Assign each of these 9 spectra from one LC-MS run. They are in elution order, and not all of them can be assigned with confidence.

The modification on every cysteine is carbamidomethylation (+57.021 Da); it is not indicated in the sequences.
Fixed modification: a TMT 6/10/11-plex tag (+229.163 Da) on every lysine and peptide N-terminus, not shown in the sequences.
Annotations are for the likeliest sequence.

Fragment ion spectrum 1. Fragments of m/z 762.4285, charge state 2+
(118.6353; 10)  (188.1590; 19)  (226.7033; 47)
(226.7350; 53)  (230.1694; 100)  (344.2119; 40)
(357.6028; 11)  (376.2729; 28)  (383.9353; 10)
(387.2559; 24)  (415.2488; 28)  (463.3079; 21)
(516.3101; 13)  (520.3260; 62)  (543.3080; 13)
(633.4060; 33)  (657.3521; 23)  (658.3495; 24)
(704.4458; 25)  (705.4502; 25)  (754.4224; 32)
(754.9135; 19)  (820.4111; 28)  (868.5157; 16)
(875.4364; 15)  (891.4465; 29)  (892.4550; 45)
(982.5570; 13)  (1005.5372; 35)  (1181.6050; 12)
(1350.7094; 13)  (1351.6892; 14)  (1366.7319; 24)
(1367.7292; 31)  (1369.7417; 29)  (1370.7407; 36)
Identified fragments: 230.1694 -> intact tag, 344.2119 -> b1, 376.2729 -> y1, 387.2559 -> a2, 415.2488 -> b2, 463.3079 -> y2, 520.3260 -> y3, 543.3080 -> b3, 633.4060 -> y4, 657.3521 -> b4, 704.4458 -> y5, 820.4111 -> b5, 891.4465 -> b6
ID: NAQNYAIGSK
Confidence: 0.99
PTMs: only the fixed ones | Intensity explained: 45% | Backbone bonds with an ion: 9 of 9 | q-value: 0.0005

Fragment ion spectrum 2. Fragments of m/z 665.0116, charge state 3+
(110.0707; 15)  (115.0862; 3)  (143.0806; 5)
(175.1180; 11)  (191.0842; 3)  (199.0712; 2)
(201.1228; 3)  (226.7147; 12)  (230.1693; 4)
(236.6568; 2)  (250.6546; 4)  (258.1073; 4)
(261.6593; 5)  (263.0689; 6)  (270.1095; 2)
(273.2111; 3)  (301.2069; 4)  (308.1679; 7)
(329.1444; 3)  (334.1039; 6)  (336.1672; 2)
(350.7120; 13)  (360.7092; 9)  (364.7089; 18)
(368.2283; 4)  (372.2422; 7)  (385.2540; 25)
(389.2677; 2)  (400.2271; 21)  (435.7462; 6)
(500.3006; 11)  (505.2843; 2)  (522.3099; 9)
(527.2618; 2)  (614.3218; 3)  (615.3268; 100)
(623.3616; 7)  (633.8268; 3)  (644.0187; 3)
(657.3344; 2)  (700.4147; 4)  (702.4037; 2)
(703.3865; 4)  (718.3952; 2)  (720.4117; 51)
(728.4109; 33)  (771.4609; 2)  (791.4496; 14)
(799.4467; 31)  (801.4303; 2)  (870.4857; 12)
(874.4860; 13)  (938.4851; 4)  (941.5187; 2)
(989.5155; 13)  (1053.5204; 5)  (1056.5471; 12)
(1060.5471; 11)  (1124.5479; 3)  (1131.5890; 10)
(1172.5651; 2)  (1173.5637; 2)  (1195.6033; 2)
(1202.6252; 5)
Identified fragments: 175.1180 -> y1, 230.1693 -> intact tag, 527.2618 -> y8^2, 702.4037 -> b5-18, 703.3865 -> b5-17, 720.4117 -> b5, 791.4496 -> b6, 938.4851 -> b7, 1053.5204 -> y8
ID: GNTFAAFQLLYEMTR via the M+2 peak
Confidence: 0.35

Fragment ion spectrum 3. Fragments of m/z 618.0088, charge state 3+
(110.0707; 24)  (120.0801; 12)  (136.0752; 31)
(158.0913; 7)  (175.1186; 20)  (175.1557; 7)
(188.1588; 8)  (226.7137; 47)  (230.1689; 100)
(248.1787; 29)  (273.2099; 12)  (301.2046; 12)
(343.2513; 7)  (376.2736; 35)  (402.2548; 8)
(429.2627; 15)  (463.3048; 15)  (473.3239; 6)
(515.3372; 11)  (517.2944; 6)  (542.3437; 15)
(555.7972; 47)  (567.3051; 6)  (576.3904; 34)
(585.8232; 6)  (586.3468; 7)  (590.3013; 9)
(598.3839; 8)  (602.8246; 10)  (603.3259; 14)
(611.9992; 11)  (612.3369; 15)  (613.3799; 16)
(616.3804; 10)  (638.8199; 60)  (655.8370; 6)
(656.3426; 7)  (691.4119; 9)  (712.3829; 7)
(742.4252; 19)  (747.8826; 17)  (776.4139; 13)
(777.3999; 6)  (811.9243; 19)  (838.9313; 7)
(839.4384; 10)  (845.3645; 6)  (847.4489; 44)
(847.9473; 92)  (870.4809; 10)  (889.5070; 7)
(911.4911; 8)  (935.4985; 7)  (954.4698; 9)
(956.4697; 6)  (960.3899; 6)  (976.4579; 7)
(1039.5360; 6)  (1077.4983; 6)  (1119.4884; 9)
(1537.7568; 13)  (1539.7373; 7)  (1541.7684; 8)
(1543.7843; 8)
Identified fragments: 230.1689 -> intact tag, 273.2099 -> a1, 301.2046 -> b1, 376.2736 -> y1, 429.2627 -> b2, 463.3048 -> y2, 542.3437 -> b3, 555.7972 -> y9^2, 576.3904 -> y3, 611.9992 -> p-18^3, 612.3369 -> p-17^3, 613.3799 -> b4, 655.8370 -> y11^2, 656.3426 -> y11^2 isotope, 712.3829 -> y12^2, 742.4252 -> b5, 776.4139 -> y13^2, 870.4809 -> b7, 911.4911 -> y6
ID: AQIAEAGAPTDISK with a sodium ion in place of a proton (+21.982 Da) (unlocalised)
Confidence: 0.90

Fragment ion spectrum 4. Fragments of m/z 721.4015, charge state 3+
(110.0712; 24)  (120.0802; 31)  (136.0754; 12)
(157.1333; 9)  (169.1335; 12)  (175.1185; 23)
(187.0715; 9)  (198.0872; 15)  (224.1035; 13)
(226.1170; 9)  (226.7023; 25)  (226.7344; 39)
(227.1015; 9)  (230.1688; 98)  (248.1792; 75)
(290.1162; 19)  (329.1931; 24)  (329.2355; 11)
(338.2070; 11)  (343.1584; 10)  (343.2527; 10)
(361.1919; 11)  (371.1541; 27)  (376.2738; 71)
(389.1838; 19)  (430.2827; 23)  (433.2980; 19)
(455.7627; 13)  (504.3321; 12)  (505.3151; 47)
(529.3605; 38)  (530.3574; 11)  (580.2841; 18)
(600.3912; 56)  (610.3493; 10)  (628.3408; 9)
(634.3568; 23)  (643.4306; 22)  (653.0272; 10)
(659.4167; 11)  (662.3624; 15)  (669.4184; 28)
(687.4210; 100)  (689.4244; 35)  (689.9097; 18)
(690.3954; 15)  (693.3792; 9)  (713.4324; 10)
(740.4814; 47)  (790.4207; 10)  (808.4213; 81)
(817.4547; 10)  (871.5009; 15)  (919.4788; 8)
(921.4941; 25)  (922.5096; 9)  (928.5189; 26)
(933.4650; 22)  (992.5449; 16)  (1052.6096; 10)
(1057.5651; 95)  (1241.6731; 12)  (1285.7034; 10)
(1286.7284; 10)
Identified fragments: 187.0715 -> internal GE, 230.1688 -> intact tag, 343.1584 -> internal ASPS, 361.1919 -> y4^2, 371.1541 -> internal PSGE, 376.2738 -> y1, 430.2827 -> b2, 505.3151 -> y2, 529.3605 -> b3, 530.3574 -> b3 isotope, 600.3912 -> b4, 634.3568 -> y3, 659.4167 -> a5, 669.4184 -> b5-18, 687.4210 -> b5, 790.4207 -> y5-18, 808.4213 -> y5, 871.5009 -> b7, 921.4941 -> y6, 922.5096 -> y6 isotope, 928.5189 -> b8, 992.5449 -> y7, 1057.5651 -> b9, 1241.6731 -> b11
ID: SLVASPSGEIALSSEEK
Confidence: 0.99
PTMs: only the fixed ones | Intensity explained: 54% | Backbone bonds with an ion: 14 of 16 | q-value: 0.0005

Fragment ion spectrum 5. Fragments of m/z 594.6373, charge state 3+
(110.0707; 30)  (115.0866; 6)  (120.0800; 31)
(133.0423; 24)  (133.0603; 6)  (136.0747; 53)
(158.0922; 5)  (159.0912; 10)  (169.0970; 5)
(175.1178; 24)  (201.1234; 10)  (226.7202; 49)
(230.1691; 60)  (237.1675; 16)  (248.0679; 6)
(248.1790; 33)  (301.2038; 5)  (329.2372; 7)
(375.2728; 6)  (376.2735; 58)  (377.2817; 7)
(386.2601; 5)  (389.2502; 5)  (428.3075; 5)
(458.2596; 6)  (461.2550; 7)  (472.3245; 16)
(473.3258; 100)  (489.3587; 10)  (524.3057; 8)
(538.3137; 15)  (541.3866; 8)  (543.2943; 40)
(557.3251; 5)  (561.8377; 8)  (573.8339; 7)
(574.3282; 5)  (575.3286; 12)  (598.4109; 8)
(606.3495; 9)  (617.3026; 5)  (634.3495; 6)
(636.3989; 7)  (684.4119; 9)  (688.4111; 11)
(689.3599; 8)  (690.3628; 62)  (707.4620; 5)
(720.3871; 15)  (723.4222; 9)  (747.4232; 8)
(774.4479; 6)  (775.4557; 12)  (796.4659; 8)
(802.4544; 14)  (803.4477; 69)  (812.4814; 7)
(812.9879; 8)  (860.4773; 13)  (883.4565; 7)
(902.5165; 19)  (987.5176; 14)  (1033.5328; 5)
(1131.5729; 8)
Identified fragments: 133.0423 -> Imm-C(cam), 158.0922 -> y1-17, 159.0912 -> Imm-W, 175.1178 -> y1, 230.1691 -> intact tag, 389.2502 -> y3, 461.2550 -> b3, 557.3251 -> y4-18, 575.3286 -> y4, 688.4111 -> y5
ID: GSSSCTN(deam)GLLWLTR
Confidence: 0.80

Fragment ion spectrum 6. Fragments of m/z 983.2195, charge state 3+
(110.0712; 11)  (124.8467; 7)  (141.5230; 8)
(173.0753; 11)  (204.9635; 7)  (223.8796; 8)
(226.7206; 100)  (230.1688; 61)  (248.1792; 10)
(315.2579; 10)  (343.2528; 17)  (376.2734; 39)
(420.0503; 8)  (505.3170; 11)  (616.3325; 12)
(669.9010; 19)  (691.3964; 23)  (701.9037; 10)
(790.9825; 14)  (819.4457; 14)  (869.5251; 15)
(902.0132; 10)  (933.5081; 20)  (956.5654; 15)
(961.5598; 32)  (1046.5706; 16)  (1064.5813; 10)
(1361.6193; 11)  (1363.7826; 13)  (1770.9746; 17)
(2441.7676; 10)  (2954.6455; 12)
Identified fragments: 230.1688 -> intact tag, 315.2579 -> a1, 343.2528 -> b1, 376.2734 -> y1, 505.3170 -> y2, 691.3964 -> y3, 701.9037 -> b8^2, 819.4457 -> b5, 933.5081 -> y5, 961.5598 -> p-64^3, 1046.5706 -> y6, 1770.9746 -> y14
ID: ISLM(ox)EKPELGAASVLNQWEK via the M+1 peak
Confidence: 0.99
PTMs: oxidation on M4 | Intensity explained: 46% | Backbone bonds with an ion: 9 of 19 | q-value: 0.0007

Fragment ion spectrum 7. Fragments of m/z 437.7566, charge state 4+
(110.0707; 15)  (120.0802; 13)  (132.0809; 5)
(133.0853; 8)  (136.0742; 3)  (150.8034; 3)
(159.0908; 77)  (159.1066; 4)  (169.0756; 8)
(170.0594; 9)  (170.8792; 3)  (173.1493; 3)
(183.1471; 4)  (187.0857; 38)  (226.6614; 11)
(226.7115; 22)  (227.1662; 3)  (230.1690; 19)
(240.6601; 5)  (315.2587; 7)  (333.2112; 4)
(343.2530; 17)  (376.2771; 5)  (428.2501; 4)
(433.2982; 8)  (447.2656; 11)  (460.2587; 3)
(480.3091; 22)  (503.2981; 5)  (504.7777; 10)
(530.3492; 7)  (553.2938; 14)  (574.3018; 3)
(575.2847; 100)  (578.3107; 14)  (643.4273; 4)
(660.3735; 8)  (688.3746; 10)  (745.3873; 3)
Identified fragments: 110.0707 -> Imm-H, 120.0802 -> Imm-F, 230.1690 -> intact tag, 240.6601 -> b2^2, 315.2587 -> a1, 343.2530 -> b1, 376.2771 -> y1, 428.2501 -> b5^2, 433.2982 -> y2, 447.2656 -> y6^2, 480.3091 -> b2, 504.7777 -> y7^2, 530.3492 -> y3, 553.2938 -> b7^2, 578.3107 -> y8^2, 643.4273 -> y4
ID: IHLFDIDIPGK, carrying a sodium ion in place of a proton (+21.982 Da) at an undetermined site
Confidence: 0.90

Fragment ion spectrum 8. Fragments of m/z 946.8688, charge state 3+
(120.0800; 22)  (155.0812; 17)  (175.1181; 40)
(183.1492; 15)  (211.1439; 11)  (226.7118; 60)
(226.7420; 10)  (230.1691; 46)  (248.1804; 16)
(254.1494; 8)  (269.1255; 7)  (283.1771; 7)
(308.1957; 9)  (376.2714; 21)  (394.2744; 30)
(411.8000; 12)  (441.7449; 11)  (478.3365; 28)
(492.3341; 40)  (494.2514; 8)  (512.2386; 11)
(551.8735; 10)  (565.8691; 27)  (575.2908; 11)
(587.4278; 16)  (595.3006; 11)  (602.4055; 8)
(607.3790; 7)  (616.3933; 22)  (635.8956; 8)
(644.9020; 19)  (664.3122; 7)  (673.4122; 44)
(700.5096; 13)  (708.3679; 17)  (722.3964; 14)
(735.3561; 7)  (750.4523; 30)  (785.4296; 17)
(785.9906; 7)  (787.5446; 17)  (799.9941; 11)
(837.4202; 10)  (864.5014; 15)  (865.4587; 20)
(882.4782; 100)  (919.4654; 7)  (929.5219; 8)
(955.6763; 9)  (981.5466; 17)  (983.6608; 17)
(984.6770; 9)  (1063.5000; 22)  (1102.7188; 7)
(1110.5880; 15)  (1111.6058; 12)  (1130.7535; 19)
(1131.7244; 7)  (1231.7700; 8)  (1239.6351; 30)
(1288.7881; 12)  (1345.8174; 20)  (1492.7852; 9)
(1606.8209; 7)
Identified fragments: 120.0800 -> Imm-F, 155.0812 -> internal GP, 175.1181 -> y1, 183.1492 -> internal PI-28, 211.1439 -> internal PI, 230.1691 -> intact tag, 254.1494 -> internal PGV, 269.1255 -> internal GGPG, 308.1957 -> internal PPI, 394.2744 -> b3^2, 441.7449 -> y7^2, 492.3341 -> b5^2, 512.2386 -> internal PGVEE, 565.8691 -> b6^2, 575.2908 -> y4, 587.4278 -> b1, 607.3790 -> b7-18^2, 616.3933 -> b7^2, 635.8956 -> b8-18^2, 644.9020 -> b8^2, 673.4122 -> b9^2, 700.5096 -> b2, 708.3679 -> internal PPIWVD, 750.4523 -> b11^2, 785.4296 -> y6, 787.5446 -> b3, 799.9941 -> b12^2, 864.5014 -> b13^2, 865.4587 -> y7-17, 882.4782 -> y7, 919.4654 -> y17-17^2, 955.6763 -> a5, 981.5466 -> y8, 983.6608 -> b5, 984.6770 -> b5 isotope, 1110.5880 -> y9, 1111.6058 -> y9 isotope, 1231.7700 -> b7, 1239.6351 -> y10, 1288.7881 -> b8, 1345.8174 -> b9, 1492.7852 -> y13, 1606.8209 -> y15
ID: KLSPVFTGGPGVEEVPPIWVDR via the M+1 peak
Confidence: 0.99
PTMs: only the fixed ones | Intensity explained: 73% | Backbone bonds with an ion: 16 of 21 | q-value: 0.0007

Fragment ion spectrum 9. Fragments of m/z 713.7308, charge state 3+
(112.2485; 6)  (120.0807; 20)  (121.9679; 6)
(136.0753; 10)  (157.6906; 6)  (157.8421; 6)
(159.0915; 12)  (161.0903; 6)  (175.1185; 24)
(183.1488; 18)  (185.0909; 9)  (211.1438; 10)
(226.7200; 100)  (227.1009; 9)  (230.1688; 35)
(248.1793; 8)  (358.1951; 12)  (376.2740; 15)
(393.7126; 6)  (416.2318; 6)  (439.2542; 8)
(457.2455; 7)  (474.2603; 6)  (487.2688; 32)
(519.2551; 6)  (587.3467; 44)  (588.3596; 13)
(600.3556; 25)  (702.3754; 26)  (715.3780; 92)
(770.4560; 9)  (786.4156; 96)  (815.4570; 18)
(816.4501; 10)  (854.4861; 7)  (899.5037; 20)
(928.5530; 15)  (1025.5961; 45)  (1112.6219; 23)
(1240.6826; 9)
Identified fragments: 175.1185 -> y1, 183.1488 -> internal PL-28, 185.0909 -> internal SP, 211.1438 -> internal PL, 230.1688 -> intact tag, 416.2318 -> b2, 439.2542 -> internal PLLD, 457.2455 -> y4-17, 474.2603 -> y4, 487.2688 -> b3, 587.3467 -> y5, 588.3596 -> y5 isotope, 600.3556 -> b4, 702.3754 -> y6, 715.3780 -> b5, 786.4156 -> b6, 815.4570 -> y7, 816.4501 -> y7 isotope, 899.5037 -> b7, 928.5530 -> y8, 1025.5961 -> y9, 1112.6219 -> y10, 1240.6826 -> y11
ID: DAALN(deam)AIQSPLLDIGIER
Confidence: 0.99
PTMs: deamidation on N5 | Intensity explained: 71% | Backbone bonds with an ion: 14 of 17 | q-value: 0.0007

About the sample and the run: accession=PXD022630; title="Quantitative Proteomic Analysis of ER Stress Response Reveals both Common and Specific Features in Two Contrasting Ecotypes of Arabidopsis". Origin (species): Arabidopsis thaliana. The sample: material: whole seedlings. Peptides were produced with trypsin as the protease. Spectra from Q Exactive, fragmentation method HCD.